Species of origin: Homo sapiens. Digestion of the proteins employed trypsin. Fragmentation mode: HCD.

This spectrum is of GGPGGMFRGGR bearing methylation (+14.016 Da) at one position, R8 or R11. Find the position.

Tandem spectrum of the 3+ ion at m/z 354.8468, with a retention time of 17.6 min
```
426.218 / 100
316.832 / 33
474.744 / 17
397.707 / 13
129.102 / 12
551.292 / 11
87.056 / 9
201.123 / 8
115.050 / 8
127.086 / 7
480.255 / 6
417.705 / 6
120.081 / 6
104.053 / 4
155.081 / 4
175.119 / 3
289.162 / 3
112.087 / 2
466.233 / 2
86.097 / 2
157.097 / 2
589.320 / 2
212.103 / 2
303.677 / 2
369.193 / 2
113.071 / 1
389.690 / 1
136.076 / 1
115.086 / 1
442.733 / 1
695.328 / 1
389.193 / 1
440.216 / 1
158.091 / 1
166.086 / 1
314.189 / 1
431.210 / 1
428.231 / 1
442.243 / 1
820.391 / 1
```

Answer: R8 (GGPGGMFR(+14.02)GGR). y1 at 175.119 and y3 at 289.162 will fit R8 but will not fit R11.

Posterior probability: 0.99
Peak identities:
| m/z | ion |
|---|---|
| 87.056 | a2 |
| 104.053 | immonium M |
| 112.087 | immonium R-NH3 |
| 115.050 | b2 |
| 120.081 | immonium F |
| 127.086 | GP-CO internal |
| 155.081 | GP internal |
| 158.091 | y1-NH3 |
| 175.119 | y1 |
| 212.103 | b3 |
| 289.162 | y3 |
| 303.677 | y5^2 |
| 316.832 | y9^3 |
| 369.193 | y6^2 |
| 389.193 | y7-NH3^2 |
| 397.707 | y7^2 |
| 417.705 | y8-NH3^2 |
| 426.218 | y8^2 |
| 466.233 | y9-NH3^2 |
| 474.744 | y9^2 |
| 589.320 | y5-NH3 |